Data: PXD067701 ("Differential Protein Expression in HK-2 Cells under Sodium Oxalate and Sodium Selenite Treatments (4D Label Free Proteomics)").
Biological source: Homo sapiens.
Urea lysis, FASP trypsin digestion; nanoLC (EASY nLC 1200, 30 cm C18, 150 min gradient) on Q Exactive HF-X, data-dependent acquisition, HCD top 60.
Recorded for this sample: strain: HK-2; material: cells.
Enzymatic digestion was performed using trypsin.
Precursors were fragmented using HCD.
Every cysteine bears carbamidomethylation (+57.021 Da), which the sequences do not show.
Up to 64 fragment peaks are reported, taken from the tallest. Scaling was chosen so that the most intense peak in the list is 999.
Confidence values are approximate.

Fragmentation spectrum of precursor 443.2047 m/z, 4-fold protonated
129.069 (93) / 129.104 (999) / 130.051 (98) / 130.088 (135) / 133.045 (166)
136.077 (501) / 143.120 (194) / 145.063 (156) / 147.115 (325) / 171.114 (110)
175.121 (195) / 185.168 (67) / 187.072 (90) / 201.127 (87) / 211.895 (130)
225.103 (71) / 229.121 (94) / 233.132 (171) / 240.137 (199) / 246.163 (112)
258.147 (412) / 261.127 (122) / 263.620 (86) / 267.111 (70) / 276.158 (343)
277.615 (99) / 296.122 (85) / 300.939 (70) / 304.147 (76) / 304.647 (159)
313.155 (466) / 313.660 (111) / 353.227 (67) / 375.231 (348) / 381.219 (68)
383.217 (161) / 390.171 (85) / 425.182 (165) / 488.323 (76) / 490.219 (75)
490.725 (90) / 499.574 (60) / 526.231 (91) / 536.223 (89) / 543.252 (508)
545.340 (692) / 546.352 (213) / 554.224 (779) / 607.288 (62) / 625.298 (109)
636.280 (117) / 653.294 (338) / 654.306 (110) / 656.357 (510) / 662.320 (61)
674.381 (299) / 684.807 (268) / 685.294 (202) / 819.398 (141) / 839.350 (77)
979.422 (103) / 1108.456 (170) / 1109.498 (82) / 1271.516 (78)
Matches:
1. SGEKPYECYICHAR (99%)
PTMs: only the fixed ones
Error: +13.3 ppm
Matched intensity: 28%
Backbone bonds with an ion: 11 of 13
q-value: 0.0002
From protein: Transcriptional repressor CTCF (CTCF, P49711)
Termini: one end was not made by the enzyme
Assigned peaks:
m/z 133.045: immonium C(cam)
m/z 136.077: immonium Y
m/z 145.063: b2
m/z 175.121: y1
m/z 246.163: y2
m/z 263.620: y4-NH3(2+)
m/z 383.217: y3
m/z 390.171: int PYE
m/z 490.219: y7(2+)
m/z 490.725: y7(2+)+i
m/z 499.574: y11(3+)
m/z 526.231: y4-NH3
m/z 543.252: y4
m/z 636.280: y9(2+)
m/z 662.320: b6
m/z 684.807: y10(2+)
m/z 685.294: b11-H2O(2+)
m/z 819.398: y6
m/z 979.422: y7
m/z 1108.456: y8
m/z 1271.516: y9